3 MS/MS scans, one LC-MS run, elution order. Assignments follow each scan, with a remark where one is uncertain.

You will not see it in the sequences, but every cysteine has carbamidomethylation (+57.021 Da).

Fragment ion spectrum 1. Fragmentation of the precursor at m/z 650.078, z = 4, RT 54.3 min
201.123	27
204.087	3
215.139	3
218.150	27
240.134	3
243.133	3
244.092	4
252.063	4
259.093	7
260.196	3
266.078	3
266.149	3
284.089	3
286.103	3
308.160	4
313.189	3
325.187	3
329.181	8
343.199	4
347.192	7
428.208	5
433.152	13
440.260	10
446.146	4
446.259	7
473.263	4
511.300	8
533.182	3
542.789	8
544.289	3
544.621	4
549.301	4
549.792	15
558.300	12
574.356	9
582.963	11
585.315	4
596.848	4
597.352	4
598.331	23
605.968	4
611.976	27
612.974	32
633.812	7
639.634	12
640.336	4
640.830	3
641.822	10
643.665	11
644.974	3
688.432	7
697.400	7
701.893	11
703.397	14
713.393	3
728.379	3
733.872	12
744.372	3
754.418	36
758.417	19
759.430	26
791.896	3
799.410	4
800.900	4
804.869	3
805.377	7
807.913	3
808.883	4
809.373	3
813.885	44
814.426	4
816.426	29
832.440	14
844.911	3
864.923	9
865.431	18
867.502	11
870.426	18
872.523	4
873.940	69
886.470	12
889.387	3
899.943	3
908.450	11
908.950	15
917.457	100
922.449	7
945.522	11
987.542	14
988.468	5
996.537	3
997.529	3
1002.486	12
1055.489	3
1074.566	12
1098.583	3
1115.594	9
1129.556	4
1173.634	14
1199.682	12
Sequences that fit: no confident match
Measured neutral mass: 2596.283 Da
Part of the spectrum fits: LSDDNTKVELEEKVEAK (3+, m/z 649.67): 201.123 [b2]; 218.150 [y2]; 347.192 [y3]; 446.259 [y4]; 574.356 [y5]; 703.397 [y6]; 832.440 [y7]; 945.522 [y8]; 1074.566 [y9]; 1173.634 [y10]

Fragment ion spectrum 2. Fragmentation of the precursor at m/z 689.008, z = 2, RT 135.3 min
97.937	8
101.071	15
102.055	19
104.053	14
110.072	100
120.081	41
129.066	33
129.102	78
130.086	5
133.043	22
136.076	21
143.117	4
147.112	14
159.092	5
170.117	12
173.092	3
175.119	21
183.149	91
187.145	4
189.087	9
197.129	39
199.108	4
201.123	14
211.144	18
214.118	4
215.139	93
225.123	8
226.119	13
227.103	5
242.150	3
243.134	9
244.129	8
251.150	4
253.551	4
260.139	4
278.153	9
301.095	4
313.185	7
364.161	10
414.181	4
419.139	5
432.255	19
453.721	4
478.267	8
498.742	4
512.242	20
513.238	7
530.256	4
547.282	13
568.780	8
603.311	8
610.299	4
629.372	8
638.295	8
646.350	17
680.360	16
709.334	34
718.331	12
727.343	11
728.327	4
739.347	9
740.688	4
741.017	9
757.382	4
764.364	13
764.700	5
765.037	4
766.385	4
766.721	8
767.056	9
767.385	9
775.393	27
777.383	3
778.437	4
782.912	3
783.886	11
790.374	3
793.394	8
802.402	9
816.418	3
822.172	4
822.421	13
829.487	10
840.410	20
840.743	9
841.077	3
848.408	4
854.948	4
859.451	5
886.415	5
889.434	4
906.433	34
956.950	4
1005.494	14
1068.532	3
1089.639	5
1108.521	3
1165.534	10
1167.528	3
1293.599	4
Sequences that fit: no peptide assigned
Measured neutral mass: 1376.001 Da

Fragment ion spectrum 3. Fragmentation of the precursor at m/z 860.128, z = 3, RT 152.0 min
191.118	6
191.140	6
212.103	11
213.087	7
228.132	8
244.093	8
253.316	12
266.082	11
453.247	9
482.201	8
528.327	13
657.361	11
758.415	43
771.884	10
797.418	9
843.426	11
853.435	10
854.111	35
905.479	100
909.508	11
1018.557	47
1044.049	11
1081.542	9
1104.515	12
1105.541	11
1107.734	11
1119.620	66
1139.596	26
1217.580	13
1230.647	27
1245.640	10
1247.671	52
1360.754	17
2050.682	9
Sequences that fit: no peptide assigned
Measured neutral mass: 2577.362 Da

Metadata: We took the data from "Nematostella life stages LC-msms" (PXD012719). The sample comes from Nematostella vectensis. Peptides were produced with trypsin as the protease. Measured on Q Exactive (HCD).